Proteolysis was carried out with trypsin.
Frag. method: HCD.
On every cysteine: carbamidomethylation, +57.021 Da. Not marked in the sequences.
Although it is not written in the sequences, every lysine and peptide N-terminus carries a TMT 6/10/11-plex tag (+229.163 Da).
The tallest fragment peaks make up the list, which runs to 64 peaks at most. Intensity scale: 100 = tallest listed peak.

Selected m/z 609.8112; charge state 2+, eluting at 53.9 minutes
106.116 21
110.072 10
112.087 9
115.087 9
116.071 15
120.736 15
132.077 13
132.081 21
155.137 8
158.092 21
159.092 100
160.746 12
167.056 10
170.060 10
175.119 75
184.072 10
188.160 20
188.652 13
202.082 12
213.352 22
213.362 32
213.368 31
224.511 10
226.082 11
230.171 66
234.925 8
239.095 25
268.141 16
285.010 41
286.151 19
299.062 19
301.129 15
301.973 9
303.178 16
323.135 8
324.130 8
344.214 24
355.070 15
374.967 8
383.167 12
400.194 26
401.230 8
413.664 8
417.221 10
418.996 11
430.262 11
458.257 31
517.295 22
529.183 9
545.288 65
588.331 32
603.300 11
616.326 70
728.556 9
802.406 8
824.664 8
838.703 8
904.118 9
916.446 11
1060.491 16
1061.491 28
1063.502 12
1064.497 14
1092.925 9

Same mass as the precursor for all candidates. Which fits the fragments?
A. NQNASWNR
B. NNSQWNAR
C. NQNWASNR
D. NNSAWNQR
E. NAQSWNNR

NNSAWNQR, listed as D. The counts of b and y ions that match are 2 for A, 4 for B, 2 for C, 10 for D and 2 for E.

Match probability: 99%
Fragment annotation:
| m/z | ion |
|---|---|
| 112.087 | immonium R-NH3 |
| 158.092 | y1-NH3 |
| 159.092 | immonium W |
| 175.119 | y1 |
| 184.072 | int. NS-H2O |
| 202.082 | int. NS |
| 230.171 | cleaved tag |
| 286.151 | y2-NH3 |
| 301.129 | int. WN |
| 303.178 | y2 |
| 344.214 | b1 |
| 400.194 | y3-NH3 |
| 417.221 | y3 |
| 430.262 | a2 |
| 458.257 | b2 |
| 517.295 | a3 |
| 545.288 | b3 |
| 588.331 | a4 |
| 603.300 | y4 |
| 616.326 | b4 |
| 802.406 | b5 |
| 916.446 | b6 |